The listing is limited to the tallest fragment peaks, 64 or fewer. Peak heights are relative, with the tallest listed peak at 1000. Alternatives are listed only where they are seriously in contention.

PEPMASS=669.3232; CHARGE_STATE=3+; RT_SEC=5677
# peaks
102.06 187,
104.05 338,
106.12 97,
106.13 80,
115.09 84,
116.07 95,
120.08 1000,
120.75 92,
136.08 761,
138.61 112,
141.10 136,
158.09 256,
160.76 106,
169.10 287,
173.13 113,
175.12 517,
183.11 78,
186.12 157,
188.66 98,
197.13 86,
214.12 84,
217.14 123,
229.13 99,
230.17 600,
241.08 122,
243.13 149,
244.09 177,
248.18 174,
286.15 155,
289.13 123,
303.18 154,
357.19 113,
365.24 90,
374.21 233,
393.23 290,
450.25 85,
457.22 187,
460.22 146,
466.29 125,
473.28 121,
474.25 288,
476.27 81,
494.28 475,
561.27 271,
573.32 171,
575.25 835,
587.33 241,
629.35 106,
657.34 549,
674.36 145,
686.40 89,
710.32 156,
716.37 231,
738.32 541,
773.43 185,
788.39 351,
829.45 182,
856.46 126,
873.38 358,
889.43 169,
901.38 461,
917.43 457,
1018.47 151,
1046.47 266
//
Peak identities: 136.08 [immonium Y]; 230.17 [cleaved tag]; 657.34 [b3]; 175.12 [y1]; 494.28 [b2]; 917.43 [b5]; 788.39 [b4]; 104.05 [immonium M]; 393.23 [b1]; 1046.47 [b6]; 158.09 [y1-NH3]; 587.33 [y6]; 374.21 [y4]; 716.37 [y7]; 102.06 [immonium E]; 829.45 [y8]; 244.09 [internal EN]; 889.43 [a5]; 186.12 [internal NV-CO]; 286.15 [y3-NH3]; 303.18 [y3]; 1018.47 [a6]; 243.13 [internal LE]; 466.29 [a2]; 473.28 [y5]; 357.19 [y4-NH3]; 629.35 [a3]; 229.13 [y2-NH3]; 365.24 [a1]; 214.12 [internal NV]; 476.27 [b2-H2O]
Candidate: [TMT6plex]-YTYMEEMLENVAGAR
Assignment confidence: 99%
Modified residues: a TMT 6/10/11-plex tag on the N-terminus; Error: -0.5 ppm; Backbone bonds with an ion: 13 of 14; Species: Drosophila melanogaster; Measured neutral mass: 2004.948 Da; Order not fixed by the main ion series: G13-A14

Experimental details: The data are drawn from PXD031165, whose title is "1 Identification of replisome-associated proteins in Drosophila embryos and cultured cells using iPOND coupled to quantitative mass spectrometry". The sample analysed here came from Drosophila melanogaster. Sample details: material: whole embryos; time: 3-5 h after egg laying (post-MZT); extract: iPOND streptavidin pull-down of EdU-labelled nascent chromatin; multiplexed conditions: EdU pulse and thymidine chase replicates. Enzyme: trypsin. The technique used to fragment the peptides was HCD.